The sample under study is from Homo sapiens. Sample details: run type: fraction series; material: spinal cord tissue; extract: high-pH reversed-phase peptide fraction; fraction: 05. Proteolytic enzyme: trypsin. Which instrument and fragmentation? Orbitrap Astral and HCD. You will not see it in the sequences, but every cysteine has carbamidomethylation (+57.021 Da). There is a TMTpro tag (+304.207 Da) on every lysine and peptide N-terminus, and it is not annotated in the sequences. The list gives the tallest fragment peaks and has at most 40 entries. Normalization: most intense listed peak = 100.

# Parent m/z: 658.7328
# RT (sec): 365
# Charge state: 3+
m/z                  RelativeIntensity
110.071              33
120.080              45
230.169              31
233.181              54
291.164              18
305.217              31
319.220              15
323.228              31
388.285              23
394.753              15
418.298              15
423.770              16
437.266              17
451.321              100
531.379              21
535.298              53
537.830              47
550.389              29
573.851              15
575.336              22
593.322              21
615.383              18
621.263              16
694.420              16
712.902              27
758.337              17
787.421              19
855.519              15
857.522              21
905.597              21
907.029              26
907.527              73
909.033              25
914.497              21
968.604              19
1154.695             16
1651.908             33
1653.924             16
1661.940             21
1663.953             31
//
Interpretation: CKGDLLEVK
How sure: 90%
Molecular formula: C69[13C]21H155N15[15N]6O24S | Calculated mass: 1973.1801 Da | Error: -1.8 ppm | Intensity explained: 21% | Backbone bonds with an ion: 3 of 8 | From protein: N-alpha-acetyltransferase 25, NatB auxiliary subunit (NAA25, Q14CX7) | Residues: 819-827 | Organism: Homo sapiens | Order not fixed by the main ion series: C1-D4, L5-E7
Annotated peaks: y1 451.321, b4++ 535.298, y2 550.389, b7++ 712.902, y5 905.597